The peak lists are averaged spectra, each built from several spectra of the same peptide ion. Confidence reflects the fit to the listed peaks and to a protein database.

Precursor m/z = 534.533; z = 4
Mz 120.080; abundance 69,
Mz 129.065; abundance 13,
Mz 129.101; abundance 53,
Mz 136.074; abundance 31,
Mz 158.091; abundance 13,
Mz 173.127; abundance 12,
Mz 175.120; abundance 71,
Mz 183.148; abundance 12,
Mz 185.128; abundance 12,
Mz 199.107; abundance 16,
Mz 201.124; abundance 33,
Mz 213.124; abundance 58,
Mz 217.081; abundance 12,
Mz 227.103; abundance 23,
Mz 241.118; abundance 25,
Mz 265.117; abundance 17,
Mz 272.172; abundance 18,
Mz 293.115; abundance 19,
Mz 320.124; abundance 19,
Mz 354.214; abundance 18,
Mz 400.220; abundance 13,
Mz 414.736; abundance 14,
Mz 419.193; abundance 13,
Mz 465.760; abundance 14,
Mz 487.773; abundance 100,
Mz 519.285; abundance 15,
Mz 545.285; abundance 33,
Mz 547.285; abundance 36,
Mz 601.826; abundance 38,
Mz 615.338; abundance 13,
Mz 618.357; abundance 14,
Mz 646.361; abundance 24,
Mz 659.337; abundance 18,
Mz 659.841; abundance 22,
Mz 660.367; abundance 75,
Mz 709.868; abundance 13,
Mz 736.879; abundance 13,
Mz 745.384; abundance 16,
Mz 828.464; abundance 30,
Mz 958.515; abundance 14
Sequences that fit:
- KVGDFVATDLDTGRPSTTVR (near certain, 99%)
Modifications: none
Protein: Desmoglein-1 (DSG1, Q02413)
Location: 403-422
Protein's organism: Homo sapiens
Stretches of unproven order: K1-D4, T12-R14, P15-V19
Labelled peaks:
120.080 → F immonium
158.091 → y(1)-NH3
173.127 → int. TV-CO
175.120 → y(1)
201.124 → int. TV
217.081 → int. TD
320.124 → int. GDF
400.220 → b(4)
419.193 → int. VGDF
487.773 → y(9)(2+)
519.285 → a(5)
545.285 → y(10)(2+)
547.285 → b(5)
601.826 → y(11)(2+)
618.357 → a(6)
646.361 → b(6)
659.337 → y(12)(2+)
659.841 → y(12)(2+)+i
660.367 → y(6)
709.868 → y(13)(2+)
736.879 → y(14)-NH3(2+)
745.384 → y(14)(2+)

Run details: Derived from Homo sapiens. Frag. method: HCD.